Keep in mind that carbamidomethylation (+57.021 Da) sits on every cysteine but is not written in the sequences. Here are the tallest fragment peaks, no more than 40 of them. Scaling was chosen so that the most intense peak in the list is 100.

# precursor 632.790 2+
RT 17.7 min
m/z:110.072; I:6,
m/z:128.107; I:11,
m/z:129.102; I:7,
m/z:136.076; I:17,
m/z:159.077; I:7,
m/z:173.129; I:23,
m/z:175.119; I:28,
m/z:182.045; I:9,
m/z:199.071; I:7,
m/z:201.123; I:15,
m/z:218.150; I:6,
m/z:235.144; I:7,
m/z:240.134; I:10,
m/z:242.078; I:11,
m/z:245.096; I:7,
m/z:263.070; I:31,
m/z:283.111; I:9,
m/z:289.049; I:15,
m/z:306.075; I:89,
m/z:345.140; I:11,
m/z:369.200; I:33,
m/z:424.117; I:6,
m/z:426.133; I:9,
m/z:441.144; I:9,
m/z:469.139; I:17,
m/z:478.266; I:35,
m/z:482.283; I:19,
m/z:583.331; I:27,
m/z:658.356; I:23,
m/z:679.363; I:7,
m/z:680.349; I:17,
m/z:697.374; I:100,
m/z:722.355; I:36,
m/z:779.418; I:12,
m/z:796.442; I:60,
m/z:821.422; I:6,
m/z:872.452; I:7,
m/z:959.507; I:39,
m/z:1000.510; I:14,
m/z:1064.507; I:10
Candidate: [Carbamyl]-DM[Oxidation]YVNTIGHR (highly likely)
Mods: carbamylation on the N-terminus and oxidation on M2; Chemical formula: C52H81N17O18S; Share of listed intensity explained: 60%; Cleavages seen: 7 of 9; Species: Mus musculus
Assigned peaks: [(697.374, "y(6)"), (306.075, "b(2)"), (796.442, "y(7)"), (959.507, "y(8)"), (369.200, "y(3)"), (175.119, "y(1)"), (583.331, "y(5)"), (482.283, "y(4)"), (680.349, "y(6)-NH3"), (136.076, "imm Y"), (469.139, "b(3)"), (779.418, "y(7)-NH3"), (242.078, "b(2)-CH4SO"), (441.144, "a(3)"), (679.363, "y(6)-H2O"), (110.072, "imm H")]

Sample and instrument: The sample was obtained from Mus musculus. A biotinylated, photoreactive chemoproteomics probe mimicking the osteogenic oxysterol 20(S)-hydroxycholesterol was used to map its protein interactors in membranes of living mouse fibroblasts. Probe pulldowns with competition by 20(S)-hydroxycholesterol and related sterols were quantified by TMT multiplexing or label-free analysis. Biotinylated probe pulldowns from NIH3T3 cell lysates; on-bead reduction, alkylation and trypsin digestion; C18 stage-tip desalting; TMT6/TMT10 labelling or label-free; Orbitrap Eclipse with real-time search and Q Exactive HF. Recorded for this sample: strain: NIH3T3; material: cell lysate; extract: biotinylated 20(S)-hydroxycholesterol probe pulldown. Digest: trypsin. Tandem mass spectra were obtained by HCD.